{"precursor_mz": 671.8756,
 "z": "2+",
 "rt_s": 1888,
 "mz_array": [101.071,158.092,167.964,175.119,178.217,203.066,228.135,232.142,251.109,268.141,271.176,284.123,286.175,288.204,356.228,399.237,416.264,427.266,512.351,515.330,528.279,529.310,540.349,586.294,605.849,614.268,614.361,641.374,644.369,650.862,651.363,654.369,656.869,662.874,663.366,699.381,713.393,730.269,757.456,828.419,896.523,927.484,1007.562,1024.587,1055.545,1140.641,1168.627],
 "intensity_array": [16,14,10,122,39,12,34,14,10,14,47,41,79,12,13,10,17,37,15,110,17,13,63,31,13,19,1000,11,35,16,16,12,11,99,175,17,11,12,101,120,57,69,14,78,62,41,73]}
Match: DSVQRLEVQLR
Confidence: confident
Modifications: none
Chemical formula: C56H99N19O19
Calculated monoisotopic mass: 1341.7365 Da
Mass error: +0.1 ppm
Explained intensity: 85%
Backbone bonds with an ion: 8 of 10
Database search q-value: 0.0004
Observed mass: 1341.737 Da
Order not fixed by the main ion series: V3-R5
Assignments:
101.071  immonium Q
158.092  y1-NH3
175.119  y1
203.066  b2
228.135  int VQ
271.176  y2-NH3
284.123  b3-H2O
288.204  y2
399.237  y3-NH3
416.264  y3
515.330  y4
528.279  b9 2+
586.294  b5
605.849  y10-NH3 2+
614.361  y10 2+
644.369  y5
662.874  precursor-H2O 2+
663.366  precursor-NH3 2+
699.381  b6
757.456  y6
828.419  b7
896.523  y7-NH3
927.484  b8
1024.587  y8-NH3
1055.545  b9
1140.641  a10
1168.627  b10

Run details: Fragmentation: HCD; instrument: Orbitrap Fusion ETD. Source: synthetic peptides.